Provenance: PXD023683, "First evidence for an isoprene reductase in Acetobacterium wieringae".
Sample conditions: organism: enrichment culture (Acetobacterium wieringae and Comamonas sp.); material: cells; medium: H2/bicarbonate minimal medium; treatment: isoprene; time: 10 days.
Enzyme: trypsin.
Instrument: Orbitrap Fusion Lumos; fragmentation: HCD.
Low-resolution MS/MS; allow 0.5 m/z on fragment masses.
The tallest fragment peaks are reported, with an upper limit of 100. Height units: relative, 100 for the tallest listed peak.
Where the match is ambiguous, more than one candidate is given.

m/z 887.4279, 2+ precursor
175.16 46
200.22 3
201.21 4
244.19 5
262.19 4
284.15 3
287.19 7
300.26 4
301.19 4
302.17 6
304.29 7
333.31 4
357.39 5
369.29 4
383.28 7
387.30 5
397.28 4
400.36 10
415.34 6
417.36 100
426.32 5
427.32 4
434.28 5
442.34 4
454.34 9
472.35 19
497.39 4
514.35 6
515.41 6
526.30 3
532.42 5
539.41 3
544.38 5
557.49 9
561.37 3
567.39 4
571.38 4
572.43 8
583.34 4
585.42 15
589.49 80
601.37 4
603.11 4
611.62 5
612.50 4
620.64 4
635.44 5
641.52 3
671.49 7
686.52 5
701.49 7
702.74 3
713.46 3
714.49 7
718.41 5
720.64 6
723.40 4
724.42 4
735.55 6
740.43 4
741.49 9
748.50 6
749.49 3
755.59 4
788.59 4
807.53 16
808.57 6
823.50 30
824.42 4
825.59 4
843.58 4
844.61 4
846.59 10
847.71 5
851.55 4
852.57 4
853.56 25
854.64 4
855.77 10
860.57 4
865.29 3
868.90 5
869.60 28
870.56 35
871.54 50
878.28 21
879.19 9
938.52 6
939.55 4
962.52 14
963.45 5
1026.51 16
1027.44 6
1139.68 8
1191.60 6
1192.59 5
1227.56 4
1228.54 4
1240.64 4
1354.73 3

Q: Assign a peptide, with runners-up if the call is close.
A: KDIDYIPGHPM[+15.9949]AGSEK
Match confidence: high
Close rivals: none

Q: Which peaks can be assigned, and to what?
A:
b2 244.19
b3 357.39
b4-18 454.34
b4 472.35
b5 635.44
y7-17 718.41
y7 735.55
b6 748.50
b6 M+1 749.49
y15^2 823.50
precursor-18^2 878.28
y10 1026.51
y10 M+1 1027.44
y11 1139.68
b12 1354.73

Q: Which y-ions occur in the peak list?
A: y7, y10, y11 and y15.

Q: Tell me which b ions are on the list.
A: b2, b3, b4, b5, b6 and b12.

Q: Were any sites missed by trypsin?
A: The count is 1, after K1.